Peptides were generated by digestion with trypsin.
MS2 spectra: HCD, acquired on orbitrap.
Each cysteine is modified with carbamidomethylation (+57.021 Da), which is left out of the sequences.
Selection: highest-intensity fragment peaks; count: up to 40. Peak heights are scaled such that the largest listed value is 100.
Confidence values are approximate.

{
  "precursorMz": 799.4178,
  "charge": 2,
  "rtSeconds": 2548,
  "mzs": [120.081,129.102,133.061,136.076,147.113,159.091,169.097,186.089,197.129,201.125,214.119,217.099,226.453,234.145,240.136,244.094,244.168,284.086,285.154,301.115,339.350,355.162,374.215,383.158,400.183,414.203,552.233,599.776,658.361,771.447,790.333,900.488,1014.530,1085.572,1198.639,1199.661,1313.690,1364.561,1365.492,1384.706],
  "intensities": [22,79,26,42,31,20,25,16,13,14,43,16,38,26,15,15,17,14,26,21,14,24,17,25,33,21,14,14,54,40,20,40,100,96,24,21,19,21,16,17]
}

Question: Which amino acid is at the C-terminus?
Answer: Arginine (R)

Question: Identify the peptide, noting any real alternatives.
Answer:
#1 VNADLANELGNLAQR 0.99

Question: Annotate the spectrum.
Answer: 186.09 -> internal-NA, 214.12 -> b2, 244.09 -> internal-NE, 285.15 -> b3, 301.12 -> internal-NAD, 374.22 -> y3, 383.16 -> b4-17, 400.18 -> b4, 658.36 -> y6, 771.45 -> y7, 900.49 -> y8, 1014.53 -> y9, 1085.57 -> y10, 1198.64 -> y11, 1313.69 -> y12, 1384.71 -> y13

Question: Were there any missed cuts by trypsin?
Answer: The peptide contains none.